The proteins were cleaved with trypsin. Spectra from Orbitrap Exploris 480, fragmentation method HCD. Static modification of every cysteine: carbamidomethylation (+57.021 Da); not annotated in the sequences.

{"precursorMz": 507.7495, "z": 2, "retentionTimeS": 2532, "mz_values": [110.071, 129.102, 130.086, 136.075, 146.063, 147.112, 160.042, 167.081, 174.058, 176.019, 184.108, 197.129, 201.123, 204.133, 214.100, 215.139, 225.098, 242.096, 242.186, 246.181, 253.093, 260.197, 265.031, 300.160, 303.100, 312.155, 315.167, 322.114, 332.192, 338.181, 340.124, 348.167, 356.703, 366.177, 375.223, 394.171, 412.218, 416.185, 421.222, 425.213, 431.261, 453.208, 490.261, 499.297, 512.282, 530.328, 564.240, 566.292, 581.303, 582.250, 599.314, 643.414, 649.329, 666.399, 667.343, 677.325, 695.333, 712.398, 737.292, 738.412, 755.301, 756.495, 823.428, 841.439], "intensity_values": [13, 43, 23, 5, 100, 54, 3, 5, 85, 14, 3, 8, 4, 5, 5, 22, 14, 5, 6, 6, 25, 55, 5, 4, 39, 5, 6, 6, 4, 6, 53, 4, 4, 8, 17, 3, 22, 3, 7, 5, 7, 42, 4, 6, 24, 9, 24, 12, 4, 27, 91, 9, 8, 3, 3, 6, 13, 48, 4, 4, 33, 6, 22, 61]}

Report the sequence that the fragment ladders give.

At charge 2+, a precursor m/z of 507.7495 gives a neutral mass of 1013.484 Da.

y ions in order from the C-terminus, measured from water plus a proton (19.018):
y1 147.112: +128.094 = K
y2 260.197: +113.085 = L/I
y3 375.223: +115.026 = D
y4 512.282: +137.059 = H
y5 599.314: +87.032 = S
y6 712.398: +113.084 = L/I
y7 841.439: +129.041 = E
Step from the final y ion to the whole peptide (MH+): 173.05 = M with the terminal +42.01

b series, N-terminal residue first, counted from a proton (1.007):
b1 174.058: +173.051 = M with the terminal +42.01
b2 303.100: +129.042 = E
b3 416.185: +113.085 = L/I
b? 755.301: +339.116 = a gap (residues unknown)
What remains between the final b ion and the whole peptide (MH+, less water)? 241.18 = a gap consistent with K + L/I

The peptide matched here is (+42.01)-MEISHDIK; its mass is calculated as 1013.485 Da. Caveat: nothing in these steps tells L from I.

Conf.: 0.99
Explained peaks: a1 at 146.063; y5 at 599.314; b1 at 174.058; y7 at 841.439; y2 at 260.197; y1 at 147.112; internal-SHD at 340.124; y6 at 712.398; y1-H2O at 129.102; internal-ISHD at 453.208; b2 at 303.100; b6 at 755.301; internal-HD at 253.093; y4 at 512.282; y1-NH3 at 130.086; y7-H2O at 823.428; y7-H2O^2 at 412.218; y3 at 375.223; internal-SH at 225.098; Imm-H at 110.071; internal-HDI at 366.177; y7^2 at 421.222; internal-SHD-H2O at 322.114; internal-ISH at 338.181; y2-H2O at 242.186; internal-IS at 201.123; y5^2 at 300.160; b6-H2O at 737.292; y5-H2O at 581.303; y6^2 at 356.703; b3 at 416.185